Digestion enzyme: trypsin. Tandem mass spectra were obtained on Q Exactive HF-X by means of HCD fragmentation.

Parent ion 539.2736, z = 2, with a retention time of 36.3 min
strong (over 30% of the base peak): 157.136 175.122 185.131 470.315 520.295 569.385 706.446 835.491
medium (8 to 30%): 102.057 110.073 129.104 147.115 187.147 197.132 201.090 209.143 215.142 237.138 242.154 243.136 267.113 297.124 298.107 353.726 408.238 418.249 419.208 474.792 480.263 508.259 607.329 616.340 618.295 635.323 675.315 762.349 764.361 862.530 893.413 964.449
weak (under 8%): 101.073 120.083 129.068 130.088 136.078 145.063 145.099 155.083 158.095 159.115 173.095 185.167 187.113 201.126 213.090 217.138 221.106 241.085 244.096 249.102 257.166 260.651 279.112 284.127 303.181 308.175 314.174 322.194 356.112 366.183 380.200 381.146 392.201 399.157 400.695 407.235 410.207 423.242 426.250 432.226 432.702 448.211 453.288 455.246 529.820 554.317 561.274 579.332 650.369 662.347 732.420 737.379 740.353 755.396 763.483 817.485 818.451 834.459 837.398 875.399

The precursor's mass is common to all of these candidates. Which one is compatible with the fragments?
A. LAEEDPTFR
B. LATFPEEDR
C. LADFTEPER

The answer is LAEEDPTFR, option A. The b and y ions that match come to 11 for A, 4 for B and 4 for C.

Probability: 0.99
Assignments: 520.295 (y4) | 157.136 (a2) | 185.131 (b2) | 175.122 (y1) | 893.413 (y7) | 964.449 (y8) | 764.361 (y6) | 635.323 (y5) | 102.057 (immonium E) | 618.295 (y5-NH3) | 260.651 (y4++) | 423.242 (y3) | 120.083 (immonium F) | 158.095 (y1-NH3) | 314.174 (b3) | 875.399 (y7-H2O) | 322.194 (y2)